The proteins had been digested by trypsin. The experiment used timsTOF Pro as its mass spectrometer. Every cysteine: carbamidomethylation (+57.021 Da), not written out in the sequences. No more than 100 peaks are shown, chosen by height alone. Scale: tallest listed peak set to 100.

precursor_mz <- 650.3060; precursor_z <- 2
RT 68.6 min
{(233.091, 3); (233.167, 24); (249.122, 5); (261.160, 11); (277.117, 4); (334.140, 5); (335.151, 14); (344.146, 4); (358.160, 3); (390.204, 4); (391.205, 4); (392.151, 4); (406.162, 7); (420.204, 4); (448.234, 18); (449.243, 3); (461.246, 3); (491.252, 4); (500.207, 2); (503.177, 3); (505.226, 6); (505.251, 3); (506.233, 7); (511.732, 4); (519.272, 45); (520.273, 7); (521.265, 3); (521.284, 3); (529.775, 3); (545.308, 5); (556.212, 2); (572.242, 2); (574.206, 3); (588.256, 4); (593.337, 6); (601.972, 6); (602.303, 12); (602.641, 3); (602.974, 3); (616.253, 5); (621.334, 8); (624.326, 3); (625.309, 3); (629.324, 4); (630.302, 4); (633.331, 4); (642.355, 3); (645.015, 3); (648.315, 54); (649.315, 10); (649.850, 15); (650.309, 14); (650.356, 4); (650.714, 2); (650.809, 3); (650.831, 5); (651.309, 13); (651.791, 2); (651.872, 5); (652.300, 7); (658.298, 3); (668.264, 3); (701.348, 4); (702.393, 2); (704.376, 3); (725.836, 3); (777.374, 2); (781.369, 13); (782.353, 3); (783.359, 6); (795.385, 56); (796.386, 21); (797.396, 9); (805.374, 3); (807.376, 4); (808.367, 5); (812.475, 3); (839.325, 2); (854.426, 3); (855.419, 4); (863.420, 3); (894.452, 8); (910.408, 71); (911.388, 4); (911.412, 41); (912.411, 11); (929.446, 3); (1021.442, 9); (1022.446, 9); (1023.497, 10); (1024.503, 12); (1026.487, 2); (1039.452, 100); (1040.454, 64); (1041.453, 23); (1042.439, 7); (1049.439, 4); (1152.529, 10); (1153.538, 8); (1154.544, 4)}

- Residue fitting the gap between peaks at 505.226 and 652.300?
  The spacing comes out at 147.074. That corresponds to phenylalanine (F), residue mass 147.068.

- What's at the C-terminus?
  R (arginine).

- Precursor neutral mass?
  Computed: 1298.597 Da. Method: (m/z − 1.00728) × 2.

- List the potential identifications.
  FLEDFEALCR (99%)

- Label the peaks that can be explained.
  335.151 = y2, 448.234 = y3, 519.272 = y4, 648.315 = y5, 795.385 = y6, 910.408 = y7, 1039.452 = y8, 1152.529 = y9, 261.160 = b2, 390.204 = b3, 505.226 = b4, 652.300 = b5, 630.302 = y5-H2O, 777.374 = y6-H2O, 1021.442 = y8-H2O, 233.167 = a2, 650.309 = precursor^2+, 249.122 = int. FE-CO, 277.117 = int. FE, 358.160 = int. LED, 520.273 = y4 13C, 649.315 = y5 13C, 650.809 = precursor^2+ 13C, 796.386 = y6 13C, 797.396 = y6 13C2, 911.412 = y7 13C, 912.411 = y7 13C2, 1022.446 = y8-H2O 13C, 1040.454 = y8 13C, 1041.453 = y8 13C2, 1153.538 = y9 13C, 1154.544 = y9 13C2

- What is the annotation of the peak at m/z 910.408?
  You are looking at y7 at m/z 910.408, which corresponds to the last 7 residues (DFEALCR), charge 1+.